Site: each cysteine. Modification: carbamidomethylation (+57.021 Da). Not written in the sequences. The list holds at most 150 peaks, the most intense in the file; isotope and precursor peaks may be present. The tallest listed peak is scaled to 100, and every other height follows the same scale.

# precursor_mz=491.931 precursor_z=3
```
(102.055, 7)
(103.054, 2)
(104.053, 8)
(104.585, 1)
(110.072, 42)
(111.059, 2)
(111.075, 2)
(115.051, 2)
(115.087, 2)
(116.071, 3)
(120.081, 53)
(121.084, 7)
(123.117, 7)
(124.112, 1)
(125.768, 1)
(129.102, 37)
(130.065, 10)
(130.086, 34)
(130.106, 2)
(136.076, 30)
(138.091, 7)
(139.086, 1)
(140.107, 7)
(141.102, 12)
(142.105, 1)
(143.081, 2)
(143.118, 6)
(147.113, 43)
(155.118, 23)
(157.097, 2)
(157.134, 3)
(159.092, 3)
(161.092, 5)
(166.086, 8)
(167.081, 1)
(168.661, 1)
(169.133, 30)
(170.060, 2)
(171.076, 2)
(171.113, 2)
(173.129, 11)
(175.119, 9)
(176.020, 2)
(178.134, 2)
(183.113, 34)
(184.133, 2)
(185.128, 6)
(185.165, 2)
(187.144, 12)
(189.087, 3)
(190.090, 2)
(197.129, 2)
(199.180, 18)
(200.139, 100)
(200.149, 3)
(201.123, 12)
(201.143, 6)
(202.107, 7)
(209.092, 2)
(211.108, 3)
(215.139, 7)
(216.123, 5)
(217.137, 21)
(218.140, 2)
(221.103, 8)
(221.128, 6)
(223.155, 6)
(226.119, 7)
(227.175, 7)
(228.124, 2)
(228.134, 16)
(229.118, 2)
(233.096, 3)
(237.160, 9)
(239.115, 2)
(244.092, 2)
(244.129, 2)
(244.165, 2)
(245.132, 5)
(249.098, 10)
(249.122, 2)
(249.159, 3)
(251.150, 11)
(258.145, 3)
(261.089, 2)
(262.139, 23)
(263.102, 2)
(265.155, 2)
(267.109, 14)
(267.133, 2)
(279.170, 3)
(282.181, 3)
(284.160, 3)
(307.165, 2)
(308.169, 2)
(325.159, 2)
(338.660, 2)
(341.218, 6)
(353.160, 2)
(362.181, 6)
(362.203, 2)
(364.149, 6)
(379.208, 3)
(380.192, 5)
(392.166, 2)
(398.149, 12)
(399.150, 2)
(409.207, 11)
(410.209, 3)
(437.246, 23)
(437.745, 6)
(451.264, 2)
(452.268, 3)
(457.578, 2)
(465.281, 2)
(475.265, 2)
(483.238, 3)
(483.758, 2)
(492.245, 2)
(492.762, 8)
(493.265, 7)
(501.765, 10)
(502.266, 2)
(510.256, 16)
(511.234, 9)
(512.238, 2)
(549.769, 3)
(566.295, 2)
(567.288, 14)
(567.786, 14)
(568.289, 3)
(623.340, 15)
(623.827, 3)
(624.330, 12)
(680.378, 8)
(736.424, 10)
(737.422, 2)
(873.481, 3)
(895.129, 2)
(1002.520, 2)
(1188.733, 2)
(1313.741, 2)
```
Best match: NLLMEHLLTFDK
Match probability: 99%
Other contenders: none in contention
Modified residues: none | Elemental formula: C67H108N16O19S | Theoretical neutral mass: 1472.7697 Da | Bond coverage: 11 of 11 | Measured neutral mass: 1472.771 Da
Peak identities: {"102.055": "immonium E", "104.053": "immonium M", "110.072": "immonium H", "111.075": "immonium H isotope", "120.081": "immonium F", "121.084": "immonium F isotope", "129.102": "y1-H2O", "130.086": "y1-NH3", "130.106": "y1-H2O isotope", "147.113": "y1", "187.144": "int(LT-CO)", "197.129": "int(LT-H2O)", "199.180": "int(LL-CO)", "200.139": "a2", "201.143": "a2 isotope", "211.108": "b2-NH3", "215.139": "int(LT)", "217.137": "int(LM-CO)", "218.140": "int(LM-CO) isotope", "221.128": "int(TF-CO)", "223.155": "int(HL-CO)", "227.175": "int(LL)", "228.134": "b2", "233.096": "int(ME-CO)", "239.115": "int(EH-CO)", "244.129": "y2-H2O", "245.132": "int(LM)", "249.098": "int(EH-H2O)", "249.122": "int(TF)", "251.150": "int(HL)", "261.089": "int(ME)", "262.139": "y2", "263.102": "int(FD)", "267.109": "int(EH)", "341.218": "b3", "362.181": "int(EHL-H2O)", "364.149": "int(TFD)", "380.192": "int(EHL)", "398.149": "int(MEH)", "399.150": "int(MEH) isotope", "409.207": "y3", "410.209": "y3 isotope", "437.246": "y7 2+", "437.745": "y7 2+ isotope", "465.281": "int(HLLT)", "492.245": "y4-H2O", "501.765": "y8 2+", "502.266": "y8 2+ isotope", "510.256": "y4", "511.234": "int(LMEH)", "512.238": "int(LMEH) isotope", "567.288": "y9 2+", "567.786": "y9 2+ isotope", "568.289": "y9 2+ 2nd isotope", "623.340": "y5", "623.827": "y10 2+", "680.378": "y11 2+", "736.424": "y6", "737.422": "y6 isotope", "873.481": "y7", "1002.520": "y8"}

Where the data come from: The protease used was trypsin. Fragment spectra were generated by HCD and measured on Q Exactive.